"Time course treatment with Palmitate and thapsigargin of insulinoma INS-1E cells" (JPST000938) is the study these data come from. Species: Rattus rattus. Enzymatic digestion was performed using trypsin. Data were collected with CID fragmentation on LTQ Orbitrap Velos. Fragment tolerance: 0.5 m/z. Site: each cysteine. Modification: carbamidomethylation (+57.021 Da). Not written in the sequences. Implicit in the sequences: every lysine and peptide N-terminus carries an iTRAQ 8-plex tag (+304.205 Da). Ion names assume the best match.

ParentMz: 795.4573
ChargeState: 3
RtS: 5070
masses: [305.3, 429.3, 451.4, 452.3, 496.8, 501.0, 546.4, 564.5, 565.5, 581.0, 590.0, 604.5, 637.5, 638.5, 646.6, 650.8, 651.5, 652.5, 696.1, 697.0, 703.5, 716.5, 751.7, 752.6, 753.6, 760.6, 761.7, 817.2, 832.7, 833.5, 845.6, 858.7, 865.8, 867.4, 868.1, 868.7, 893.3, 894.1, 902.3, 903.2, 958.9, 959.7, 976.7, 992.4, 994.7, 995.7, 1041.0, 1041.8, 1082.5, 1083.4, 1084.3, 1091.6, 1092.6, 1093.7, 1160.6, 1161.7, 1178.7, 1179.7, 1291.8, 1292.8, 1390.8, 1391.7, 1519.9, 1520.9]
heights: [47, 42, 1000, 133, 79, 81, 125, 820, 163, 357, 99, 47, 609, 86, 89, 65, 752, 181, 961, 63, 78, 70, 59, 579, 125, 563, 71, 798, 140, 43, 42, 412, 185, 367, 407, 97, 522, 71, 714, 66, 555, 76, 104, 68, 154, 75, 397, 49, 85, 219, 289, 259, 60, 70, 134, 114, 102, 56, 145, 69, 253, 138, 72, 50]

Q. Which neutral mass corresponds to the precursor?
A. First m/z − 1.00728, then × 3: 2383.350 Da.

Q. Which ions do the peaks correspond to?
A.
451.4 y1 +K
564.5 y2 +L
651.5 y3 +S
752.6 y4 +T
865.8 y5 +L
994.7 y6 +E
1093.7 y7 +V
604.5 b3 +AEV
703.5 b4 +V
496.8 b6^2 +EC
1091.6 b7 +V
1178.7 b8 +S
590.0 b8^2
1291.8 b9 +L
646.6 b9^2
1390.8 b10 +V
696.1 b10^2
1519.9 b11 +E
760.6 b11^2
817.2 b12^2 +L
867.4 b13^2 +T
976.7 y6-H2O
1160.6 b8-H2O
581.0 b8-H2O^2
637.5 b9-H2O^2
751.7 b11-H2O^2
858.7 b13-H2O^2
902.3 b14-H2O^2
958.9 b15-H2O^2
546.4 y2-H2O or b7^2
832.7 y12-H2O^2 or b5
452.3 y1+i
565.5 y2+i
652.5 y3+i
753.6 y4+i
995.7 y6+i
1092.6 b7+i
1161.7 b8-H2O+i
1179.7 b8+i
1292.8 b9+i
1391.7 b10+i
1520.9 b11+i

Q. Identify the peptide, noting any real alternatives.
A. AEVVECVSLVELTSLK, probability 0.99

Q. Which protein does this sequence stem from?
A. Adenine phosphoribosyltransferase (Aprt, P36972, Rattus norvegicus), residues 148 to 163 (shared; other genes: 1).

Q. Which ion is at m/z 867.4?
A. m/z 867.4 represents b13^2, namely the first 13 residues (AEVVECVSLVELT), charge 2+.